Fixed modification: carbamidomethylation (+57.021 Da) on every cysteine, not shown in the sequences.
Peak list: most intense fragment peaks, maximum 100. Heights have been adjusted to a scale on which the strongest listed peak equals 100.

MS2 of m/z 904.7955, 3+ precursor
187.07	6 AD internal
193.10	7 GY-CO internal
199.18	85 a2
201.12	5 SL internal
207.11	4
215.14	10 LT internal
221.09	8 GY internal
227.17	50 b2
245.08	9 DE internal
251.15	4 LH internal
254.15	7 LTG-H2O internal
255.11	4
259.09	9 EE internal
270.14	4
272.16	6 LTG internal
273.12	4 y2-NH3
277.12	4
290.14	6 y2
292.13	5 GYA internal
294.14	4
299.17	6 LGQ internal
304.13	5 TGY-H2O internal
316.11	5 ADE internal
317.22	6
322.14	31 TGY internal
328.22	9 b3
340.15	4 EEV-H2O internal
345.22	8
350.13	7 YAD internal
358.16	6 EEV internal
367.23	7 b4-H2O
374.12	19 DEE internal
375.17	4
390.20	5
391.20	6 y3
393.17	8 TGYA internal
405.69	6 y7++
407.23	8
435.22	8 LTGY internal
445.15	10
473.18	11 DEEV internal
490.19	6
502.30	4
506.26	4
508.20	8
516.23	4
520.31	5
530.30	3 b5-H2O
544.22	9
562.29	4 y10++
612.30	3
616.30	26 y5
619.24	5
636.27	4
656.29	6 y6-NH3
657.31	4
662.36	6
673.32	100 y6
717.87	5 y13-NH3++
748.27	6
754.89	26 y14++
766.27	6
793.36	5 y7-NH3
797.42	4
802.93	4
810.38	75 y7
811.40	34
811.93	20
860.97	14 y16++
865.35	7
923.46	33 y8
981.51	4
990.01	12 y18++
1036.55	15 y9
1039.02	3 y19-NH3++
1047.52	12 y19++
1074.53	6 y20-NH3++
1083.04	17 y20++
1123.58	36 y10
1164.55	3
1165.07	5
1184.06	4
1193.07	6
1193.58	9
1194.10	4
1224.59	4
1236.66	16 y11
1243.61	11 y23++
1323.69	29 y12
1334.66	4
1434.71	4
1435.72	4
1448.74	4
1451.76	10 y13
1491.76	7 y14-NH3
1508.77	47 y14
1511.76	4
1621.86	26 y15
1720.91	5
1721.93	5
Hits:
#1 LLTGYADEEVLGQSLSLLHGPQTDR	confident
Elemental formula: C118H190N32O41 | Theoretical neutral mass: 2711.3766 Da | Precursor mass error: -4.4 ppm | Backbone bonds with an ion: 19 of 24 | From protein: histidine kinase (NITMOv2_0173, A0A0K2G6N9) | Observed mass: 2711.365 Da

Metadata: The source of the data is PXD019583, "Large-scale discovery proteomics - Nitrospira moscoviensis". Sample origin: Nitrospira moscoviensis. Conditions of this sample: run type: fraction series; strain: M-1; genome: NZ_CP011801.1; material: cells; medium: NOB mineral salts medium with nitrite; setting: membrane bioreactor, steady state; extract: soluble protein fraction, high pH reversed-phase fractionated; fraction: high pH fraction 6. Digestion protease: trypsin. Note that the instrument was Q Exactive.